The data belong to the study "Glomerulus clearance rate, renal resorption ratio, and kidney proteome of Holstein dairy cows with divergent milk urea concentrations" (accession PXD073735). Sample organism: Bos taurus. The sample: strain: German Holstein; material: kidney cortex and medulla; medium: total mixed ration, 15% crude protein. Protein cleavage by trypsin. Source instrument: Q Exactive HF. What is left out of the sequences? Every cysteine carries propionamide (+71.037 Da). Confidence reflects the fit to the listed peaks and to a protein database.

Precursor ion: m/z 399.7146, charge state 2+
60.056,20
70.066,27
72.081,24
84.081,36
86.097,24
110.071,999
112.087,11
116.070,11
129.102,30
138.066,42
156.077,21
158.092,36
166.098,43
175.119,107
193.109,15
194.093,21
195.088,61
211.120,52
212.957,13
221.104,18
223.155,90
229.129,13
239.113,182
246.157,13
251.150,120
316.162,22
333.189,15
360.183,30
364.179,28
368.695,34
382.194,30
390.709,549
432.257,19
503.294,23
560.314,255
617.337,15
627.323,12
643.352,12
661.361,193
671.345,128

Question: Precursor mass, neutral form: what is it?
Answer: Multiplying (m/z − 1.00728) by 2 gives a neutral mass of 797.415 Da.

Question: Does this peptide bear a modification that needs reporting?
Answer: No, none.

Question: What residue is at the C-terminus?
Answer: Arginine, written R.

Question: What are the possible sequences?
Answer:
1. HTGAVSAR [near certain, 99%]

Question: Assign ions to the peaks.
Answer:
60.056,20 [none]
70.066,27 [none]
72.081,24 [immonium V]
84.081,36 [none]
86.097,24 [none]
110.071,999 [immonium H]
112.087,11 [immonium R-NH3]
116.070,11 [none]
129.102,30 [none]
138.066,42 [none]
156.077,21 [none]
158.092,36 [y1-NH3+]
166.098,43 [none]
175.119,107 [y1+]
193.109,15 [none]
194.093,21 [none]
195.088,61 [none]
211.120,52 [a2+]
212.957,13 [none]
221.104,18 [b2-H2O+]
223.155,90 [none]
229.129,13 [y2-NH3+]
239.113,182 [b2+]
246.157,13 [y2+]
251.150,120 [none]
316.162,22 [y3-NH3+]
333.189,15 [y3+]
360.183,30 [none]
364.179,28 [none]
368.695,34 [none]
382.194,30 [none]
390.709,549 [p-H2O++]
432.257,19 [y4+]
503.294,23 [y5+]
560.314,255 [y6+]
617.337,15 [none]
627.323,12 [none]
643.352,12 [y7-H2O+]
661.361,193 [y7+]
671.345,128 [none]

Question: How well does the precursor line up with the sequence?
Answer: m/z calculated: 399.7145. Resulting error: +0.3 ppm.

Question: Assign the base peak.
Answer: m/z 110.071 is identified as immonium H, representing the immonium ion of histidine.

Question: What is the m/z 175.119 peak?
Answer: Ion: y1+. m/z: 175.119. Corresponds to the last residue (R), charge 1+.